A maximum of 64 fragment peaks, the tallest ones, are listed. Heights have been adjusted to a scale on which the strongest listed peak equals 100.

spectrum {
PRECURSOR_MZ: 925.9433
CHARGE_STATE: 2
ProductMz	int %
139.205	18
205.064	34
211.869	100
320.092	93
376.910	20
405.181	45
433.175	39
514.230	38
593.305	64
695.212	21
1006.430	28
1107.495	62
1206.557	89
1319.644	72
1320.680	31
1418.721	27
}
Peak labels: 1006.43 (y9); 1107.50 (y10); 1206.56 (y11); 1319.64 (y12); 1418.72 (y13); 205.06 (b2); 320.09 (b3); 433.18 (b4); 514.23 (b5-H2O); 405.18 (a4)
Putative peptide: GM(ox)DIVIVTTANTDEEAR (90%)
PTMs: oxidation on M2
Formula: C75H127N21O31S
Error: -0.4 ppm
Bonds covered: 7 of 16
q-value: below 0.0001
Protein: Large ribosomal subunit protein uL5 (rplE, P12877)
Species: Bacillus subtilis

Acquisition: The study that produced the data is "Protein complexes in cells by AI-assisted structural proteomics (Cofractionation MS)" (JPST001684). The sample is from Bacillus subtilis subsp. subtilis str. 168. Experimental condition: strain: 168. The proteins underwent trypsin digestion. Instrument | Q Exactive.